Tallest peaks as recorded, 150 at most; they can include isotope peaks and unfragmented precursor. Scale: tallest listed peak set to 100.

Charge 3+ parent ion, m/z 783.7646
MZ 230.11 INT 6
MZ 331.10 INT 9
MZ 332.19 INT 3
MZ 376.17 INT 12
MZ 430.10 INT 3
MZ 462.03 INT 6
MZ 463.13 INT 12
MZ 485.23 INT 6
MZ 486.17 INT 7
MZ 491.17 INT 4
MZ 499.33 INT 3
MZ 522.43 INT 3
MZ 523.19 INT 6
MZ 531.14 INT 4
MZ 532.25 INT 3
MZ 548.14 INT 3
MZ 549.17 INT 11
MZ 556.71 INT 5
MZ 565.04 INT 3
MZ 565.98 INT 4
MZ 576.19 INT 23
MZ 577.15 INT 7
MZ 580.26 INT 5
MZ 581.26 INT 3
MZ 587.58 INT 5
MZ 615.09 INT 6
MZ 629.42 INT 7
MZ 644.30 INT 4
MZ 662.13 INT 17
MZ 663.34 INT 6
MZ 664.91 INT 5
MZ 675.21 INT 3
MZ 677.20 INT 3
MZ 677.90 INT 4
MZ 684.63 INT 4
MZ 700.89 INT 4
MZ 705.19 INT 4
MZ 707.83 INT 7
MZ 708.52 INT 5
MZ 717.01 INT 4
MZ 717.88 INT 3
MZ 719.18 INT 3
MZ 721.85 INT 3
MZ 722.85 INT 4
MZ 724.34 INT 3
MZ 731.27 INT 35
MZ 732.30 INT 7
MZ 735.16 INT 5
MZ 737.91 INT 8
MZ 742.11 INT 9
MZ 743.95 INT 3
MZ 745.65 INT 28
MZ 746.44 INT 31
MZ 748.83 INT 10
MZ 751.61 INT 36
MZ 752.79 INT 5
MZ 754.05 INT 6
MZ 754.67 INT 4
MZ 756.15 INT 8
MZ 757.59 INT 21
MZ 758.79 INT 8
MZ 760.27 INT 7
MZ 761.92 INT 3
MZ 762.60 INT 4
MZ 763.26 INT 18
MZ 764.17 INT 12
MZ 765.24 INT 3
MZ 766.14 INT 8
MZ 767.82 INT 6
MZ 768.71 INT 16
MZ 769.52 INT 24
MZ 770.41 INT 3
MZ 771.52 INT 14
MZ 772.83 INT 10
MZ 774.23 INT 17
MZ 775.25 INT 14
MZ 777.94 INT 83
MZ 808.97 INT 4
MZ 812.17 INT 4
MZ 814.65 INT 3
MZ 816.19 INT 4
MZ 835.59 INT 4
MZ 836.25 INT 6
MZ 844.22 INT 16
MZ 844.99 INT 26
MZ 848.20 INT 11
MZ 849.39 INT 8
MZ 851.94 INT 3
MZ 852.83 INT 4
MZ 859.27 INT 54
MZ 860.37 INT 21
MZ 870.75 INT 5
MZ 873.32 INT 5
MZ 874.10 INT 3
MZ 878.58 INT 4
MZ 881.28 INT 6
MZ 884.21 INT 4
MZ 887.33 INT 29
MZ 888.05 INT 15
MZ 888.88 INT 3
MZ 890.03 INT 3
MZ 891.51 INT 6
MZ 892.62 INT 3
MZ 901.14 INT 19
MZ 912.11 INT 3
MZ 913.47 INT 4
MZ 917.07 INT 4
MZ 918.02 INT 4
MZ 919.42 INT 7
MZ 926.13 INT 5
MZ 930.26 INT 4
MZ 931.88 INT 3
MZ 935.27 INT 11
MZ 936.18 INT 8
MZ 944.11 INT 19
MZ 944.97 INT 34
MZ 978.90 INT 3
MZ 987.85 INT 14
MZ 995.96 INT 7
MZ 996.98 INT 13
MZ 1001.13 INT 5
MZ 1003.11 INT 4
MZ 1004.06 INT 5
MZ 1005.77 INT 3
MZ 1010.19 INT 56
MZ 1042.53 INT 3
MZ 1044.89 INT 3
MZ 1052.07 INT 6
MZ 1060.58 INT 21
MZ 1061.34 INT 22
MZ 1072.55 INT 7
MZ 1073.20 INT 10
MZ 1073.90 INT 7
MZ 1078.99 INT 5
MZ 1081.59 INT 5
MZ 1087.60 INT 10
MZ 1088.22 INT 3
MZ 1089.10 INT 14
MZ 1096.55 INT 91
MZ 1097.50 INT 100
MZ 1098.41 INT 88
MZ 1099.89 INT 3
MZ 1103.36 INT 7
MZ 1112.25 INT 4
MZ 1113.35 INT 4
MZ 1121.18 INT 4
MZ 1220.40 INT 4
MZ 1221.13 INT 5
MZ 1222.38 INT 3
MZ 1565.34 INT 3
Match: (tmt)-TMSLWSWVNRPGELSK(tmt), probability 99%
Formula: C101[13C]8H171N25[15N]2O28S
Theoretical neutral mass: 2348.2717 Da
Mass error: +0.1 ppm
Explained intensity: 34%
Backbone bonds with an ion: 12 of 15
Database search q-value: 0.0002
Protein: Myotubularin-related protein 9 (Mtmr9, Q9Z2D0)
Location: 454-469
Organism: Mus musculus
Fragment assignments: 331.10 -> b1; 376.17 -> y1; 462.03 -> b2; 463.13 -> y2; 549.17 -> b3; 576.19 -> y3; 577.15 -> y3 M+1; 662.13 -> b4; 705.19 -> y4; 745.65 -> b10++; 751.61 -> y11++; 777.94 -> prec-H2O+++; 844.22 -> y12++; 848.20 -> b5; 849.39 -> b5 M+1; 859.27 -> y6; 860.37 -> y6 M+1; 887.33 -> b13++; 901.14 -> y13++; 935.27 -> b6; 936.18 -> b6 M+1; 944.11 -> b14++; 944.97 -> y14++; 987.85 -> b15++; 1010.19 -> y15++; 1220.40 -> b8

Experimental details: This one is from Mus musculus. The proteins were cleaved with trypsin. Fragmentation technique: CID. Fragments were measured at unit resolution, so match them within 0.5 m/z.